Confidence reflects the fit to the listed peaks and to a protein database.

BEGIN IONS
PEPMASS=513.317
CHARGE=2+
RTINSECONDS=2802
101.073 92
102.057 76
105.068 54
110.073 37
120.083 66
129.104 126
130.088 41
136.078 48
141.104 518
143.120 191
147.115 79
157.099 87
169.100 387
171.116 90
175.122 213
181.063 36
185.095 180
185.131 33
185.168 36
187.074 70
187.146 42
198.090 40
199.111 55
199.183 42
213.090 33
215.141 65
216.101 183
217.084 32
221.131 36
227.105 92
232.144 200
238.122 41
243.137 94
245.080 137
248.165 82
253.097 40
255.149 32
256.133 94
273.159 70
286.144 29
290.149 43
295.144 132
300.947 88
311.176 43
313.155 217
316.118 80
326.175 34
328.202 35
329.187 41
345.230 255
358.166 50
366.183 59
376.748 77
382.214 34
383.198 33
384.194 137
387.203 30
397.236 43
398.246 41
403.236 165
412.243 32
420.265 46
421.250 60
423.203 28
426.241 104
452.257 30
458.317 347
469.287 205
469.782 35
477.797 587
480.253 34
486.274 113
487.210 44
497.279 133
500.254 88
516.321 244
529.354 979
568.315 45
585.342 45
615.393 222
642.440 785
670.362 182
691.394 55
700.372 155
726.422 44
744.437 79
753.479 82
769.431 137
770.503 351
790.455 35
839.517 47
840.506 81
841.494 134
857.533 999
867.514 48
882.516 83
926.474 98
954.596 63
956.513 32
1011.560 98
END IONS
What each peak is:
175.122	y1 +R
232.144	y2 +G
345.230	y3 +L
458.317	y4 +I
529.354	y5 +A
642.440	y6 +L
770.503	y7 +Q
857.533	y8 +S
954.596	y9 +P
477.797	y9²⁺
169.100	b2 +AP
256.133	b3 +S
384.194	b4 +Q
497.279	b5 +L
568.315	b6 +A
328.202	y3-NH3
753.479	y7-NH3
839.517	y8-H2O
840.506	y8-NH3
420.265	y8-H2O²⁺
469.287	y9-NH3²⁺
238.122	b3-H2O
366.183	b4-H2O
480.253	b5-NH3
141.104	a2
157.099	internal PS-CO
185.095	internal PS
185.131	internal LA
198.090	internal SQ-H2O
216.101	internal SQ
295.144	internal PSQ-H2O
311.176	internal SQL-H2O
313.155	internal PSQ
329.187	internal SQL
426.241	internal PSQL
101.073	imm(Q)
Likeliest peptide: APSQLAILGR - 99%
Mods: none | Chemical formula: C45H80N14O13 | Theoretical neutral mass: 1024.6029 Da | Explained intensity: 63% | Cleavages seen: 9 of 9 | Residues whose order the peaks leave open: none
Likely co-fragmented peptide: VADEIEIVGIHDTK (3+, m/z 513.61): y1 147.115, b2 171.116, y2 248.165, b3 286.144, y4 500.254, y6 670.362, y7 769.431, y8 882.516, y9 1011.560

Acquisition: Recorded for this sample: material: bacterial cells; medium: meat simulation medium; time: exponential growth phase. Digestion protease: trypsin. Spectra were acquired by HCD fragmentation; the instrument was Q Exactive HF-X.